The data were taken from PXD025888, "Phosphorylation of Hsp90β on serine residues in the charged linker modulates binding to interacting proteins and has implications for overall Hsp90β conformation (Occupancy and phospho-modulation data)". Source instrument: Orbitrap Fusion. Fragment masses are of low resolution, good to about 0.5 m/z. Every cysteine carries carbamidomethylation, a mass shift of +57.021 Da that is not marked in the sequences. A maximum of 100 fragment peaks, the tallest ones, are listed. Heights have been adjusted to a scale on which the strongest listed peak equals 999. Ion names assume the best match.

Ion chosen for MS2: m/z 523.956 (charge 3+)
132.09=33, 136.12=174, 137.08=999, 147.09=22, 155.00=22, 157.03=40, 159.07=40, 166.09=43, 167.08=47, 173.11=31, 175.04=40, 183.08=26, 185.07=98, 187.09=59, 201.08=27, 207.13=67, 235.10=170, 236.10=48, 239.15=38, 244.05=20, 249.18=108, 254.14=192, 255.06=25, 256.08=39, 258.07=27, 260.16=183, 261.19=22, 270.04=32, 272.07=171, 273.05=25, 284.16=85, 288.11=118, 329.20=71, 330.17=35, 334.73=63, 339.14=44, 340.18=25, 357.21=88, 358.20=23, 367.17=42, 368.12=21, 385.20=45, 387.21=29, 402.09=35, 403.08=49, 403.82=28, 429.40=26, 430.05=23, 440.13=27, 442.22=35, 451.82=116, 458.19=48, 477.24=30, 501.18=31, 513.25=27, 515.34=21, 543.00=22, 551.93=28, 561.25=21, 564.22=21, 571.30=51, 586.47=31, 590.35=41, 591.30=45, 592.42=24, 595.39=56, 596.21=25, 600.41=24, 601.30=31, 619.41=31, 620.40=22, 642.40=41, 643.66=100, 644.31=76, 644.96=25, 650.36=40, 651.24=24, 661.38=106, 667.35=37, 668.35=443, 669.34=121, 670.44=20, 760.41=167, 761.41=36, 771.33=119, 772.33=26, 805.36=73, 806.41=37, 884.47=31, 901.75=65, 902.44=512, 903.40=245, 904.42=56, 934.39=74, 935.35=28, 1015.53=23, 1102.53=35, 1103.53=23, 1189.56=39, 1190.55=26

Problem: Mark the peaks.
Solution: 185.07 y1 +R[Label:13C(6)15N(4)], 272.07 y2 +S, 329.20 y3 +G, 458.19 y4 +E, 571.30 y5 +L, 805.36 y7 +HP, 1015.53 y9 +LP, 1102.53 y10 +S, 1189.56 y11 +S, 595.39 y11++, 643.66 y12++ +P, 284.16 b2 +FK[Label:13C(6)15N(2)], 235.10 b4++ +PS, 167.08 y1-H2O, 254.14 y2-H2O, 451.82 y8++ or b8++, 668.35 y6 or b6, 902.44 y8 or b8, 806.41 y7 iso1, 1103.53 y10 iso1, 1190.55 y11 iso1

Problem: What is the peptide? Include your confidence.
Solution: FK[Label:13C(6)15N(2)]PSSLPHPLEGSR[Label:13C(6)15N(4)]
How sure: confident

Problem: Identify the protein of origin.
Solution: Opioid growth factor receptor (OGFR, Q9NZT2), residues 295 to 308.

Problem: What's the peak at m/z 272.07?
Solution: That's y2 at m/z 272.07, in other words the last 2 residues (SR), charge 1+.

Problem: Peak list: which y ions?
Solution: y1, y2, y3, y4, y5, y7, y9, y10, y11 and y12.

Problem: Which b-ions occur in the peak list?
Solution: b2 and b4.